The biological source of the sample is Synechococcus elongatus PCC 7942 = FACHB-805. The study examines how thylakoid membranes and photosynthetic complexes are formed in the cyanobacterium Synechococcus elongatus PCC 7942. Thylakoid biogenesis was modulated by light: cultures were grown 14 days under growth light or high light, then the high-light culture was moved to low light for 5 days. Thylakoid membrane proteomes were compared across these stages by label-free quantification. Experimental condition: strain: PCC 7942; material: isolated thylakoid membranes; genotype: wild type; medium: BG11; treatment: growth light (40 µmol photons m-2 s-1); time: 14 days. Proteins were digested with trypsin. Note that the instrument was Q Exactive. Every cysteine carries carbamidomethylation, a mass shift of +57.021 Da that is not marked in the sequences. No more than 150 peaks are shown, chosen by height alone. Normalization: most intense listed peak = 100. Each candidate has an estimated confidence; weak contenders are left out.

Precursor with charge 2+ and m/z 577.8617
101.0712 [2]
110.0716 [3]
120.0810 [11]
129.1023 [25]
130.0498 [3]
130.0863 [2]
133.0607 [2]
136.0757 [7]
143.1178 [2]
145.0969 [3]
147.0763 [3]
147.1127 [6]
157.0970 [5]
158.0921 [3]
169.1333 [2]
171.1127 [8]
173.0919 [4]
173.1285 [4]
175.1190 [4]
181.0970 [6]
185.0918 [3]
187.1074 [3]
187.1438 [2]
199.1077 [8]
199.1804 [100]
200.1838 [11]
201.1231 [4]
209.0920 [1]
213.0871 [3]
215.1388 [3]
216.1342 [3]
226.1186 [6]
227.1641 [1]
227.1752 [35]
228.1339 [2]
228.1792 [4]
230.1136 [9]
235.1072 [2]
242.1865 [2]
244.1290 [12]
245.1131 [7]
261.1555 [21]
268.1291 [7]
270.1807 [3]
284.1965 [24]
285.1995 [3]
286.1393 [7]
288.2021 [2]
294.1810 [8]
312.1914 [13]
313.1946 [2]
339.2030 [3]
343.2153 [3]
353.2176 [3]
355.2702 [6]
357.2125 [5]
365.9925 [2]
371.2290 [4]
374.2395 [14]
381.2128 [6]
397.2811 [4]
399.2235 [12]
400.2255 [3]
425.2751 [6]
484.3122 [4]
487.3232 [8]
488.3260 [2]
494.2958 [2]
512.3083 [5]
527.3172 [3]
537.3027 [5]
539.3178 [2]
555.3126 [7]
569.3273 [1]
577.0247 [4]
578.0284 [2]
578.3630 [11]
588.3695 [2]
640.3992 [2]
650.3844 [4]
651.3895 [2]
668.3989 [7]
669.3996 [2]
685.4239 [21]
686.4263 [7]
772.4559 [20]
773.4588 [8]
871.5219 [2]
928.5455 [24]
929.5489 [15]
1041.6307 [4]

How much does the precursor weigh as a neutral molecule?
Neutral mass = 2 × (m/z − 1.00728) = 1153.709 Da.

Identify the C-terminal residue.
The residue is lysine (K).

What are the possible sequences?
1. LLGVSPTLINK: 0.99

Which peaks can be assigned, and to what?
129.1023 is y1-18 | 130.0863 is y1-17 | 143.1178 is int(LG-28) | 147.1127 is y1 | 157.0970 is int(GV) | 171.1127 is int(LG) | 181.0970 is int(PT-18) | 185.0918 is int(SP) | 187.1074 is int(VS) | 187.1438 is int(TL-28) | 199.1077 is int(PT) | 199.1804 is a2 | 200.1838 is a2 iso1 | 215.1388 is int(TL) | 227.1752 is b2 | 228.1339 is int(IN) | 228.1792 is b2 iso1 | 244.1290 is y2-17 | 261.1555 is y2 | 268.1291 is int(SPT-18) | 270.1807 is int(LGV) | 284.1965 is b3 | 285.1995 is b3 iso1 | 286.1393 is int(SPT) | 294.1810 is int(PTL-18) | 312.1914 is int(PTL) | 313.1946 is int(PTL) iso1 | 343.2153 is y6^2 | 357.2125 is y3-17 | 374.2395 is y3 | 399.2235 is int(SPTL) | 400.2255 is int(SPTL) iso1 | 425.2751 is int(PTLI) | 487.3232 is y4 | 488.3260 is y4 iso1 | 512.3083 is y10-18^2 | 539.3178 is int(PTLIN) | 588.3695 is y5 | 640.3992 is a7 | 650.3844 is b7-18 | 651.3895 is b7-18 iso1 | 668.3989 is b7 | 669.3996 is b7 iso1 | 685.4239 is y6 | 686.4263 is y6 iso1 | 772.4559 is y7 | 773.4588 is y7 iso1 | 871.5219 is y8 | 928.5455 is y9 | 929.5489 is y9 iso1 | 1041.6307 is y10

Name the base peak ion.
m/z 199.1804: a2, the first 2 residues (LL), charge 1+, minus CO.

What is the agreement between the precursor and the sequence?
A theoretical m/z of 577.8608 puts the error at +1.5 ppm.

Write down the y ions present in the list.
y1, y2, y3, y4, y5, y6, y7, y8, y9 and y10.